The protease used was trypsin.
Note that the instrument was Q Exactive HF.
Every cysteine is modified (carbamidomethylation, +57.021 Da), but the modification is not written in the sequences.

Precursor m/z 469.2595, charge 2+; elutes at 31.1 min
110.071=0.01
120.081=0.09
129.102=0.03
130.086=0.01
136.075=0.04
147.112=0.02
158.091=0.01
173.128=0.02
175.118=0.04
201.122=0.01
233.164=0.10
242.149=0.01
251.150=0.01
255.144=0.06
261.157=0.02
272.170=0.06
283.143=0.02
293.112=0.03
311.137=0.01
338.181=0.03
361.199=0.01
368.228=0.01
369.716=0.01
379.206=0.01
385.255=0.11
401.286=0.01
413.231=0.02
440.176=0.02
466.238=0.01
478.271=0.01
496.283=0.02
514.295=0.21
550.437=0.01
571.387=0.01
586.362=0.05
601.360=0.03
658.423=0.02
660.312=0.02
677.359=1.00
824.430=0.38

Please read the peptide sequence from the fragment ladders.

The 2+ precursor ion, m/z 469.2595, has neutral mass 936.504 Da.

Reading from the C-terminal end, the y series starts at water plus a proton (19.018):
y1 175.118: +156.100 = R
y2 272.170: +97.052 = P
y3 385.255: +113.085 = L/I
y4 514.295: +129.040 = E
y5 677.359: +163.064 = Y
y6 824.430: +147.071 = F
The gap from the last y ion to the whole peptide (MH+) is 113.08, which corresponds to L/I

We match the spectrum to LFYELPR, calculated mass 936.507 Da. Note that the steps do not separate L from I.

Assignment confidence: 0.99
Labelled peaks:
120.081 imm. F
136.075 imm. Y
158.091 y1-NH3
175.118 y1
233.164 a2
255.144 y2-NH3
261.157 b2
272.170 y2
283.143 FY-CO internal
293.112 YE internal
311.137 FY internal
368.228 y3-NH3
385.255 y3
440.176 FYE internal
496.283 y4-H2O
514.295 y4
677.359 y5
824.430 y6